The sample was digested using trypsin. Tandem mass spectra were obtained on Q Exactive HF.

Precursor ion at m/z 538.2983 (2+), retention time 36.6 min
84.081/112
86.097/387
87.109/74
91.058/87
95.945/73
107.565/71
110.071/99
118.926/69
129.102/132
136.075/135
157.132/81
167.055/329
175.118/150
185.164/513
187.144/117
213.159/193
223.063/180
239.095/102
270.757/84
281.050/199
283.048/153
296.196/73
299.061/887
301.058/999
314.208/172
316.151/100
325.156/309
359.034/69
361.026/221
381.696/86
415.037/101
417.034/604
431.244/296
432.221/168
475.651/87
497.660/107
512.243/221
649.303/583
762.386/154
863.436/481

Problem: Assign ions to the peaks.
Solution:
m/z 86.097: imm L/I
m/z 110.071: imm H
m/z 136.075: imm Y
m/z 175.118: y1
m/z 185.164: a2
m/z 213.159: b2
m/z 296.196: b3-H2O
m/z 314.208: b3
m/z 316.151: y5-H2O^2
m/z 325.156: y5^2
m/z 381.696: y6^2
m/z 432.221: y7^2
m/z 512.243: y4
m/z 649.303: y5
m/z 762.386: y6
m/z 863.436: y7

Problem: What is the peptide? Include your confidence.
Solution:
1) LVTLHSSYR	0.99

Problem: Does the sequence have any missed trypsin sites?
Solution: Zero missed sites.

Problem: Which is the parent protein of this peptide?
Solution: Metabolite transporter (BATR1942_20890, A0ABM5M4J4), residues 528 to 536.

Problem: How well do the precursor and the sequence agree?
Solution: Since the calculated m/z is 538.2984, the error works out to -0.1 ppm.

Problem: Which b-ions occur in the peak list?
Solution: b2 and b3.